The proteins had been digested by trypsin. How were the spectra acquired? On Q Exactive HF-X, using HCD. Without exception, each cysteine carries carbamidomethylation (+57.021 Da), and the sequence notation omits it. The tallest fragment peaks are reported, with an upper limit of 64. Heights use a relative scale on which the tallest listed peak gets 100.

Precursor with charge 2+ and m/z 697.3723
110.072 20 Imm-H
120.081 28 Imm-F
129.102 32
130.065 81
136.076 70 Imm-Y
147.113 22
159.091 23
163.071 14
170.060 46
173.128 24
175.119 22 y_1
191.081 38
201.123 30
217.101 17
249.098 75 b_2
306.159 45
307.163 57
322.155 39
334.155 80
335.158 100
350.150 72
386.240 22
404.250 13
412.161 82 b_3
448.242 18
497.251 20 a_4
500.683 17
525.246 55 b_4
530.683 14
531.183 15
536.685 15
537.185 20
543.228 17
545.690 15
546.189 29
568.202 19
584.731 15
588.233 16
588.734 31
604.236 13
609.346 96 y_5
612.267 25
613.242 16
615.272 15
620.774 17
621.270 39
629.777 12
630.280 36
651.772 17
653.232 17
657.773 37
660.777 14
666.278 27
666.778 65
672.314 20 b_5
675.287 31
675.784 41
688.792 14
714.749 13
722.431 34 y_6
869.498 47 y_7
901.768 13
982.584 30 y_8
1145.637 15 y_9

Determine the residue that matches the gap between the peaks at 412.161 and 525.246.
The match is leucine or isoleucine (L/I): gap 113.085, residue mass 113.084.

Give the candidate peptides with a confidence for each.
[Gln->pyro-Glu]-QHYLFIPSHIR, probability 99%

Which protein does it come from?
Dead-domain-containing protein (A0A0F7SFA9), residues 378 to 388.

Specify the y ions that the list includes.
y1, y5, y6, y7, y8 and y9.

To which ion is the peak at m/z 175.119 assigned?
Ion y_1 is the peak at m/z 175.119: the last residue (R), charge 1+.

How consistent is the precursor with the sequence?
-0.1 ppm, based on a calculated m/z of 697.3724.